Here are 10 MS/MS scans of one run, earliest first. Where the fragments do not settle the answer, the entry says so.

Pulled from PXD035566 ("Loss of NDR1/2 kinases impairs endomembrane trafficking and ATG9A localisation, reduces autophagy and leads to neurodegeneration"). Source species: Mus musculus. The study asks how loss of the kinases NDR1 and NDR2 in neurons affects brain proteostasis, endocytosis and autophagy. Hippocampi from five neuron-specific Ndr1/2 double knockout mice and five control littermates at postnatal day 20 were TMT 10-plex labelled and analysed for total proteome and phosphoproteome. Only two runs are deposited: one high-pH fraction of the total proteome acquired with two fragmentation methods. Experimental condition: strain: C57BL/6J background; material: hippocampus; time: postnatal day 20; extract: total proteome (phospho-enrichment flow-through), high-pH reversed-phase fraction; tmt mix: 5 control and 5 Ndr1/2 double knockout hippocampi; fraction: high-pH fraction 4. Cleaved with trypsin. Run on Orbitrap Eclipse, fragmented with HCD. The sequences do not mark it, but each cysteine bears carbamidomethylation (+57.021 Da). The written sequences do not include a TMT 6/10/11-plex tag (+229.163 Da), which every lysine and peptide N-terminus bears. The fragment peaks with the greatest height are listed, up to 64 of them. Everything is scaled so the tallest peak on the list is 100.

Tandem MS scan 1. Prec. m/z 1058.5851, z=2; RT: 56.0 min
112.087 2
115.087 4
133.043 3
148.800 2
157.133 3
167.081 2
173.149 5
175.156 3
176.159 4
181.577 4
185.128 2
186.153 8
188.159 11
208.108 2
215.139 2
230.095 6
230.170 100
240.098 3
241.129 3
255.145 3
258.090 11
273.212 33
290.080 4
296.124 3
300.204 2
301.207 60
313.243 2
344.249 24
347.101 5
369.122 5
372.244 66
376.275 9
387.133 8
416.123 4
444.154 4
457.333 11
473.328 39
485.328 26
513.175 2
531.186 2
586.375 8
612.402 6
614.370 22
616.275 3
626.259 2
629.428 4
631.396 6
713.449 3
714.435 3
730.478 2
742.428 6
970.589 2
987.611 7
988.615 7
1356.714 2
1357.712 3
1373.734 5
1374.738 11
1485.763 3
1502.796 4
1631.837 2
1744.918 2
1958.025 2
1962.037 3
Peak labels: y1+ +K (376.28) | y2+ +P (473.33) | y3+ +R (629.43) | y4+ +T (730.48) | y7+ +GSL (987.61) | y10+ +PCE (1373.73) | b1+ +A (301.21) | b2+ +A (372.24) | b3+ +L (485.33) | b4+ +E (614.37) | b5+ +Q (742.43) | y3-NH3+ (612.40) | y4-NH3+ (713.45) | y7-NH3+ (970.59) | y10-NH3+ (1356.71) | a1+ (273.21) | a2+ (344.25) | a3+ (457.33) | a4+ (586.38) | a5+ (714.44) | internal-AL-CO (157.13) | internal-AL (185.13) | internal-LT (215.14) | internal-PC-CO (230.10) | internal-PC (258.09) | internal-CE (290.08) | internal-CEG (347.10) | internal-PCE-H2O (369.12) | internal-PCE (387.13) | internal-PCEG (444.15) | internal-PCEGS (531.19) | immonium R-NH3 (112.09) | immonium C(cam) (133.04) | intact tag (230.17) | y7+ iso1 (988.62) | y10-NH3+ iso1 (1357.71) | y10+ iso1 (1374.74)
Proposed peptides:
  AALEQPCEGSLTRPK isolated at M+1 | 99%

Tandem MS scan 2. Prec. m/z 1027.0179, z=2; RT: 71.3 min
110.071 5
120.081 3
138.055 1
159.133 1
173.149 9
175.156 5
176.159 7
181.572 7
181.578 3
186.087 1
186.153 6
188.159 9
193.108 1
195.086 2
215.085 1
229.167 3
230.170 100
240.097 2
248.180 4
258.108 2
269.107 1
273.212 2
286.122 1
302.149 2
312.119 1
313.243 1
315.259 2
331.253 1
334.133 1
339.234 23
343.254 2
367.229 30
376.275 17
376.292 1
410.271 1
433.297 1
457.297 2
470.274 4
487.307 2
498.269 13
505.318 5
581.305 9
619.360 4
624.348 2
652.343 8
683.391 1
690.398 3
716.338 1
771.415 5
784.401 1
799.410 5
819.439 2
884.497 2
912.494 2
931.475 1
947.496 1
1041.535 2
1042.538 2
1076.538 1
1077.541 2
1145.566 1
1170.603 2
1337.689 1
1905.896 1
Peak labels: y1+ +K (376.28) | y2+ +E (505.32) | y3+ +N (619.36) | y4+ +A (690.40) | y5+ +E (819.44) | y6+ +Q (947.50) | y7+ +E (1076.54) | b1+ +H (367.23) | b2+ +M (498.27) | b4+ +M(+15.99)A (716.34) | y2-H2O+ (487.31) | b3-CH4SO+ (581.31) | b4-CH4SO+ (652.34) | b5-CH4SO+ (799.41) | b6-CH4SO+ (912.49) | b7-CH4SO+ (1041.54) | a1+ (339.23) | a2+ (470.27) | immonium H (110.07) | immonium F (120.08) | intact tag (230.17) | b7-CH4SO+ iso1 (1042.54) | y7+ iso1 (1077.54)
Proposed peptides:
  HMM(+15.99)AFIEQEANEK isolated at M+1 | 95%

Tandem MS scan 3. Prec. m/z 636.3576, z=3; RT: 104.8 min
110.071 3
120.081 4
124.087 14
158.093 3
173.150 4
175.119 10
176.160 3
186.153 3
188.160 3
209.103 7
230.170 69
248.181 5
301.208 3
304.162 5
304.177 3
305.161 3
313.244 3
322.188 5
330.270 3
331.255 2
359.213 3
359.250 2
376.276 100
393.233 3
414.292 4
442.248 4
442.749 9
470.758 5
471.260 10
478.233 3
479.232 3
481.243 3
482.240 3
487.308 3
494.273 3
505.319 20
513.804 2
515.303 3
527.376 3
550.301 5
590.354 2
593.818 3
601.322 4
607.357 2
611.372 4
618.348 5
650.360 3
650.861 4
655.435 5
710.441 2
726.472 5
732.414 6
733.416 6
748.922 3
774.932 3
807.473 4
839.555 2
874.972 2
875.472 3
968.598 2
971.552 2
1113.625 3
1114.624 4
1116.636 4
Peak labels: y1+ +R (175.12) | y2+ +F (322.19) | y4+ +TA (494.27) | y5+ +L (607.36) | y7+ +SL (807.47) | b1+ +E (359.21) | b7++ (550.30) | b8++ +S (593.82) | b9++ +L (650.36) | y1-NH3+ (158.09) | y2-H2O+ (304.18) | y2-NH3+ (305.16) | b3-NH3+ (611.37) | b4-NH3+ (710.44) | immonium F (120.08) | intact tag (230.17) | b9++ iso1 (650.86)
Proposed peptides:
  ELRVEQDSLLTAFR isolated at M+1 | 90%

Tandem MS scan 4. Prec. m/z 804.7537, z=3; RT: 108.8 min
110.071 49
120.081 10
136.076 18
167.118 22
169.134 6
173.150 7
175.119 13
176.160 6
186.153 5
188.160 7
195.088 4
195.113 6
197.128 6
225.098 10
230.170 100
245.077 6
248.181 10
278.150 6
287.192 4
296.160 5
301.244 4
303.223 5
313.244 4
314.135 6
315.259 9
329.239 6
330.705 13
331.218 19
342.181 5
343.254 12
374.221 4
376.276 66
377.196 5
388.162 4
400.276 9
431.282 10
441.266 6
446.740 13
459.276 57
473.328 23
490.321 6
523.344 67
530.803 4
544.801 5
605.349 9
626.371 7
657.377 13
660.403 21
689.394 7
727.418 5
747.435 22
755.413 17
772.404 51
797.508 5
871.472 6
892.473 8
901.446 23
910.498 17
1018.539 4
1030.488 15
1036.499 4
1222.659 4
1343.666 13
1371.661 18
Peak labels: y1+ +R (175.12) | y3+ +MA (377.20) | b1+ +L (343.25) | b2+ +F (490.32) | b3+ +D (605.35) | b14++ (1018.54) | a1+ (315.26) | immonium F (120.08) | intact tag (230.17)
Proposed peptides:
  LFDSNN(+0.98)DGKLELTEMAR | 20%
  LFDSN(+0.98)NDGKLELTEMAR | 15%
  none of these | 65%

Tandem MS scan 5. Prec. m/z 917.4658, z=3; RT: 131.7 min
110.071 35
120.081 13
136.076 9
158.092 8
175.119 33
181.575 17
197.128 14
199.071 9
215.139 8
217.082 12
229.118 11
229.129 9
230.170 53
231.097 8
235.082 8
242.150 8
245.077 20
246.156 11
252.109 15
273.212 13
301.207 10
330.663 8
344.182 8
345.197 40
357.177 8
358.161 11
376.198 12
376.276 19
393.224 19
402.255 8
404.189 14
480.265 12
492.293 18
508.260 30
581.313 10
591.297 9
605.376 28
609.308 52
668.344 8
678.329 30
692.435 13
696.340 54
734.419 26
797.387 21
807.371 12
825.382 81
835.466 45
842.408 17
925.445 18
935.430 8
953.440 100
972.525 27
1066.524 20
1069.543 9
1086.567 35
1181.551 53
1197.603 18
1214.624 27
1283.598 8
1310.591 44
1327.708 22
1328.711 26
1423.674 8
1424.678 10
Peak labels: y1+ +R (175.12) | y2+ +A (246.16) | y3+ +F (393.22) | y4+ +V (492.29) | y5+ +I (605.38) | y6+ +E (734.42) | y7+ +T (835.47) | y8+ +H (972.53) | b1+ +D (345.20) | y1-NH3+ (158.09) | y2-NH3+ (229.13) | y3-NH3+ (376.20) | y9-H2O+ (1069.54) | internal-TEI (344.18) | internal-QLD (357.18) | internal-LDE (358.16) | immonium H (110.07) | immonium F (120.08) | intact tag (230.17)
Proposed peptides:
  DMTSEQLDEILRDHTEIVFAR isolated at M+3 | 60%
  DMTSEQ(+0.98)LDEILRDHTEIVFAR isolated at M+2 | 25%

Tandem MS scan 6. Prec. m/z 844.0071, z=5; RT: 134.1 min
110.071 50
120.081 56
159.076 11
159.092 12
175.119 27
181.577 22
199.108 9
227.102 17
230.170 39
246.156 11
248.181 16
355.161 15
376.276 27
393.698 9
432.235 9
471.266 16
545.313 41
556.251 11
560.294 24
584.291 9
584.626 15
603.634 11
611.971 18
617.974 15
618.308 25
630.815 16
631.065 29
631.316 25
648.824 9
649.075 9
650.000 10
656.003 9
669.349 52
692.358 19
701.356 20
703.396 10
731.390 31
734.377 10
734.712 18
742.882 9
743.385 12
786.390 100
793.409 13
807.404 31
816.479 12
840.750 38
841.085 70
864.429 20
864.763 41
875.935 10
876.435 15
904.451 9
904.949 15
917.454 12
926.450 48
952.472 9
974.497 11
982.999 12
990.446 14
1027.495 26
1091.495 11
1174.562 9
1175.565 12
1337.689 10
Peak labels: y1+ +R (175.12) | y2+ +A (246.16) | y3+ +W (432.24) | y4+ +Q (560.29) | y6+ +PE (786.39) | y6++ (393.70) | y8+ +GM(+15.99) (990.45) | y9+ +T (1091.50) | b6++ (471.27) | b10+ (1337.69) | b10++ (669.35) | b11++ +F (742.88) | b12++ +E (807.40) | b13++ +H (875.94) | b13+++ (584.29) | b14++ +T (926.45) | b14+++ (617.97) | b15++ +I (983.00) | b16+++ +H (701.36) | b17+++ +V (734.38) | b20+++ +GFD (840.75) | b21+++ +A (864.43) | y9-CH4SO+ (1027.50) | y10-CH4SO+ (1174.56) | b14-H2O++ (917.45) | internal-TG (159.08) | internal-PE-CO (199.11) | internal-PE (227.10) | internal-PEQ (355.16) | immonium H (110.07) | immonium F (120.08) | immonium W (159.09) | intact tag (230.17) | b13+++ iso1 (584.63) | b14+++ iso1 (618.31) | b17+++ iso1 (734.71) | b11++ iso1 (743.39) | b20+++ iso1 (841.09) | b21+++ iso1 (864.76) | b13++ iso1 (876.44) | y10-CH4SO+ iso1 (1175.57)
Proposed peptides:
  ERPEISPPSDFEHTIHVGFDAVTGEFTGM(+15.99)PEQWAR isolated at M+1 | 98%

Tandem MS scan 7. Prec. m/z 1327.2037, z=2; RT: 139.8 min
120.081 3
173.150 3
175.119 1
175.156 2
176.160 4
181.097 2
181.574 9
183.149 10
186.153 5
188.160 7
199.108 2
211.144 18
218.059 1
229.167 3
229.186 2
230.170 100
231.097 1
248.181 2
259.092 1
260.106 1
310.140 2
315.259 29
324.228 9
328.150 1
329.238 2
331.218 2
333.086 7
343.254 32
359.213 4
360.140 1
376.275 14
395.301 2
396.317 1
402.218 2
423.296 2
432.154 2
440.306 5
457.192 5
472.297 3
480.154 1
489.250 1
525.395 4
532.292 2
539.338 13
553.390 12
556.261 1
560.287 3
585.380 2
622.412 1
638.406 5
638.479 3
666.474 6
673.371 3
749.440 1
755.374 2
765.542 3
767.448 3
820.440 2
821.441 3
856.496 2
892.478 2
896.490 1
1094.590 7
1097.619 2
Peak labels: y1+ +K (376.28) | y2+ +Y (539.34) | y3+ +V (638.41) | y4+ +E (767.45) | y5+ +E (896.49) | y7+ +PT (1094.59) | b1+ +I (343.25) | b2+ +P (440.31) | b3+ +L (553.39) | b4+ +I (666.47) | b5+ +V (765.54) | b8+ +CGD (1097.62) | y4-H2O+ (749.44) | a1+ (315.26) | a3+ (525.40) | a4+ (638.48) | internal-EPT-H2O (310.14) | internal-PLI (324.23) | internal-EPT (328.15) | internal-CGD (333.09) | internal-TEE (360.14) | internal-PLIV (423.30) | internal-VCGD (432.15) | internal-EPTE (457.19) | internal-CGDF (480.15) | internal-PTEEV (556.26) | immonium F (120.08) | intact tag (230.17)
Proposed peptides:
  IPLIVCGDFNAEPTEEVYK isolated at M+1 | 99%

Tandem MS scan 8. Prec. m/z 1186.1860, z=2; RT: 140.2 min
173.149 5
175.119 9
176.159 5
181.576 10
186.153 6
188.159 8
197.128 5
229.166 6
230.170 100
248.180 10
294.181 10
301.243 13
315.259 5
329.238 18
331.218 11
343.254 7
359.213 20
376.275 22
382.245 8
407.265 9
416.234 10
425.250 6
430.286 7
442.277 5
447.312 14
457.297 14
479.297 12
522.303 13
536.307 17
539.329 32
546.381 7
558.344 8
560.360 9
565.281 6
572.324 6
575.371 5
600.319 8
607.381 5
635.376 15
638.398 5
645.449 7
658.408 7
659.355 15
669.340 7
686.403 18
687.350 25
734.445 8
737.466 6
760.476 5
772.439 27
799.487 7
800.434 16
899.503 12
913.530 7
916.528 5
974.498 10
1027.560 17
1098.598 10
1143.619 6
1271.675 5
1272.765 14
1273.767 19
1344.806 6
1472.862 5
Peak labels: y1+ +R (175.12) | y4+ +PLG (442.28) | y5+ +P (539.33) | y6+ +V (638.40) | y7+ +V (737.47) | y12+ (1272.77) | b1+ +E (359.21) | b2+ +G (416.23) | b4+ +PS (600.32) | b5+ +S (687.35) | b6+ +I (800.43) | b7+ +V (899.50) | b8+ +Q (1027.56) | b9+ +A (1098.60) | y4-NH3+ (425.25) | y5-NH3+ (522.30) | b5-H2O+ (669.34) | a1+ (331.22) | a4+ (572.32) | a5+ (659.36) | a6+ (772.44) | internal-PPV (294.18) | internal-PPVL (407.27) | internal-PPVLE (536.31) | internal-PPVLEV (635.38) | intact tag (230.17) | y12+ iso1 (1273.77)
Proposed peptides:
  EGPSSIVQAPPVLEVVPPLGR isolated at M+1 | 99%

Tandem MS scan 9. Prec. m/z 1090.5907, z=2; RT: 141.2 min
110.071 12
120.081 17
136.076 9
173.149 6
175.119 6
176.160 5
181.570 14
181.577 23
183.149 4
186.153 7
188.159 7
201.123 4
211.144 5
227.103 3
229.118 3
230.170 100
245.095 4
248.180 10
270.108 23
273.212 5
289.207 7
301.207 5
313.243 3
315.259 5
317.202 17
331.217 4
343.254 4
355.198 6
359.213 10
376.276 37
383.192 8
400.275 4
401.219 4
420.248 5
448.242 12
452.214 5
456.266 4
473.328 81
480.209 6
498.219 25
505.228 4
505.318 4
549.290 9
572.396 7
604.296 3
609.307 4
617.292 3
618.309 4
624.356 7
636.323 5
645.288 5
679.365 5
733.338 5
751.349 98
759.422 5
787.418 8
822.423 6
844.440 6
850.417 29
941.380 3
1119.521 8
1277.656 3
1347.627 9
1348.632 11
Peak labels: y1+ +K (376.28) | y2+ +P (473.33) | y3+ +V (572.40) | b1+ +S (317.20) | b2+ +M (448.24) | b3+ +T (549.29) | b4+ +S (636.32) | b5+ +D (751.35) | b6+ +V (850.42) | b9+ +PGD (1119.52) | b11+ +LD (1347.63) | b4-H2O+ (618.31) | b5-H2O+ (733.34) | a1+ (289.21) | a2+ (420.25) | a6+ (822.42) | internal-DL-CO (201.12) | internal-DL (229.12) | internal-PGD (270.11) | internal-PGDL (383.19) | internal-PGDLD (498.22) | internal-PGDLDF (645.29) | immonium F (120.08) | intact tag (230.17) | b11+ iso1 (1348.63)
Proposed peptides:
  SMTSDVPGDLDFLVPK isolated at M+1 | 99%

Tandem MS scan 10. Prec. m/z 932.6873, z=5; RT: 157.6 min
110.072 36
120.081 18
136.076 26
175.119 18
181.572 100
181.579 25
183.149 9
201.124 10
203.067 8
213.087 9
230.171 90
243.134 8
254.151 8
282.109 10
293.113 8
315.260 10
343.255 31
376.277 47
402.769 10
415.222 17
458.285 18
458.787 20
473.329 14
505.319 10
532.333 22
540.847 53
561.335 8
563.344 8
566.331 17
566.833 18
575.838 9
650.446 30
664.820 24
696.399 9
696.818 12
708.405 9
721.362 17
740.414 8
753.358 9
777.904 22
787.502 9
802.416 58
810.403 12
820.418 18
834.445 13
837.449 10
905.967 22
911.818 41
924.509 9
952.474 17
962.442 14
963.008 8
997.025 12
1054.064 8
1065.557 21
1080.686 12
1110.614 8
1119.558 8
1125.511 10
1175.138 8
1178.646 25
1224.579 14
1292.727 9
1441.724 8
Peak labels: y1+ +K (376.28) | y2+ +P (473.33) | y7+ (1080.69) | y7++ (540.85) | b1+ +L (343.26) | b4+ +PPI (650.45) | b5+ +H (787.50) | b6++ +Q (458.29) | b10++ (696.40) | y7-NH3++ (532.33) | b8-H2O++ (566.33) | a1+ (315.26) | internal-TAEL (415.22) | immonium H (110.07) | immonium F (120.08) | immonium Y (136.08) | intact tag (230.17) | b6++ iso1 (458.79) | b8-H2O++ iso1 (566.83)
Proposed peptides:
  LPPIHQFSIESDTDLSETAELIEEYEVFDPTRPRPK isolated at M+2 | 60%
  none of these | 40%